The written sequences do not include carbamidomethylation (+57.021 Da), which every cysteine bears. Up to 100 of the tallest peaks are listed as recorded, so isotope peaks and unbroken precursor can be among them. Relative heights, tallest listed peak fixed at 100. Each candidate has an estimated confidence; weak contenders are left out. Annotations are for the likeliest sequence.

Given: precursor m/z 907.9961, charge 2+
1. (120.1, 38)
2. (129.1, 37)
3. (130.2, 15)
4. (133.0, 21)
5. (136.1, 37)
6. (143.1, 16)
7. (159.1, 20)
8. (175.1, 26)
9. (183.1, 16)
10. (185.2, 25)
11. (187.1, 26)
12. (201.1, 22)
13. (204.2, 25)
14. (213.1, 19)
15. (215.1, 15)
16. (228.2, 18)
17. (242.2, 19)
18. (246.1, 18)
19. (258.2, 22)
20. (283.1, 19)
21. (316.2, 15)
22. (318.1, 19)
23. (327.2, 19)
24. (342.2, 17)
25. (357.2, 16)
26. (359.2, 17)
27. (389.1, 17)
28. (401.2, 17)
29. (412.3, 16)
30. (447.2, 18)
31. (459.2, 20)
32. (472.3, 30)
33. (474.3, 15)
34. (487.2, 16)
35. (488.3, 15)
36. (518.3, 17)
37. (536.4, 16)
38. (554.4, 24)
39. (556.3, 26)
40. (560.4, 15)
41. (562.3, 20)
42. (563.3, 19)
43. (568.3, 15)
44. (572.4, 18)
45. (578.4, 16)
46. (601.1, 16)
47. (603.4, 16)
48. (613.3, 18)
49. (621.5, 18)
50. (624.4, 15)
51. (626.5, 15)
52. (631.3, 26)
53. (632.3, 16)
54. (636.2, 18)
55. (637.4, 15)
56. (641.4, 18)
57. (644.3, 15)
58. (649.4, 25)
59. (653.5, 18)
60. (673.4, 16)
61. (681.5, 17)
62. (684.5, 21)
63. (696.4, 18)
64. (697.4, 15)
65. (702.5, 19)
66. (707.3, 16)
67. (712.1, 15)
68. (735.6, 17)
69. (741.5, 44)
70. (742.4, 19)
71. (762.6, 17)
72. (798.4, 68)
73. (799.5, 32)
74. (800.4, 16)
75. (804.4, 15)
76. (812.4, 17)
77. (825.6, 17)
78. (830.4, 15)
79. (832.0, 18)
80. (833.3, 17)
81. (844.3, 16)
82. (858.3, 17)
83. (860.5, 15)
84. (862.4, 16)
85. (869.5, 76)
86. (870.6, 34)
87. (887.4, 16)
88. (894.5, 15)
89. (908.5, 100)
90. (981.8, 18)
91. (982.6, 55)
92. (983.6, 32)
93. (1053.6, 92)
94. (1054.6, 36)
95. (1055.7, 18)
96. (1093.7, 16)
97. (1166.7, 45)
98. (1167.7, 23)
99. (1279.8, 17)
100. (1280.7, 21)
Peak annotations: immonium F at 120.1, a2 or y1 at 175.1, b2-H2O at 185.2, y2-H2O at 228.2, y2 at 246.1, b3 at 318.1, y3 at 359.2, b4 at 389.1, y4 at 472.3, b5-H2O or y11-H2O^2 at 518.3, b5 at 536.4, b6-H2O at 631.3, b6 at 649.4, y6 at 684.5, y7 at 741.5, y7 isotope at 742.4, y8 at 798.4, y8 isotope at 799.5, y9 at 869.5, y9 isotope at 870.6, y10 at 982.6, y10 isotope at 983.6, y11 at 1053.6, y11 isotope at 1054.6, y12 at 1166.7, y12 isotope at 1167.7, y13 at 1279.8
Hits:
* MADAFLLAIAGGPDLLAR (almost certain)
Theoretical neutral mass: 1813.9760 Da | Precursor error: +0.9 ppm | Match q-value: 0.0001

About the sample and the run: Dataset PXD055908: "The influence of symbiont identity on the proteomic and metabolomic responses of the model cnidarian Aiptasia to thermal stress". The material is from Exaiptasia diaphana. Host fraction separated from symbionts by centrifugation, freeze-dried; proteins from metabolite-extraction pellet by filter-aided prep (SDC, reduction, alkylation, trypsin), C18 desalting; nanoLC C18 gradient, Orbitrap Fusion Lumos DDA top-20 HCD, ion-trap MS2. Conditions of this sample: material: host tissue fraction (symbionts removed). Peptides were generated by digestion with trypsin. MS/MS on Orbitrap Fusion Lumos, fragmentation by HCD. The fragment scans are low resolution (about ±0.5 m/z).